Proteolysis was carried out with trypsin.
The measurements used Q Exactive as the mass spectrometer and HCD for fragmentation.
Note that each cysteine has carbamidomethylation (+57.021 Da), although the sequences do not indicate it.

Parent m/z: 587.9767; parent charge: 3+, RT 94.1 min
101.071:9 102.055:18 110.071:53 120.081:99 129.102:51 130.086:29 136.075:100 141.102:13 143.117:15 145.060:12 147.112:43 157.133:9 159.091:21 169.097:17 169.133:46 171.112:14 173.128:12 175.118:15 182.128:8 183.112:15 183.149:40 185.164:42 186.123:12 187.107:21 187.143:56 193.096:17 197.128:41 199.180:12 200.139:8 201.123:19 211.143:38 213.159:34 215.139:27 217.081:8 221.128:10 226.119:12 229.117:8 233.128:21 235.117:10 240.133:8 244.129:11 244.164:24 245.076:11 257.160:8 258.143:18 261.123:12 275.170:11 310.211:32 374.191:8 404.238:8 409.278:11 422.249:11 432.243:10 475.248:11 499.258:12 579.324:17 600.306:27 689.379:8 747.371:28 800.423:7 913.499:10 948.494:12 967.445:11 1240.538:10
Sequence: LPVLVASDGYFTSHQK
Probability: 99%
Modified residues: none
Elemental formula: C81H124N20O24
Calculated monoisotopic mass: 1760.9097 Da
Error: -0.8 ppm
Matched intensity: 61%
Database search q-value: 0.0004
Observed mass: 1760.908 Da
Residues whose order the peaks leave open: L1-P2, L4-V5, A6-D8, G9-Y10, S13-H14
Peak labels:
- imm(Q), 101.071
- imm(H), 110.071
- imm(F), 120.081
- y1-H2O, 129.102
- y1-NH3, 130.086
- imm(Y), 136.075
- internal-VA-CO, 143.117
- y1, 147.112
- internal-PV-CO, 169.133
- internal-VA, 171.112
- a2, 183.149
- internal-VL-CO, 185.164
- internal-PV, 197.128
- b2, 211.143
- internal-VL, 213.159
- y2-H2O, 257.160
- y2-NH3, 258.143
- y2, 275.170
- b3, 310.211
- y6++, 374.191
- internal-PVLV, 409.278
- y4, 499.258
- y5, 600.306
- y6, 747.371
- y8, 967.445
- y11, 1240.538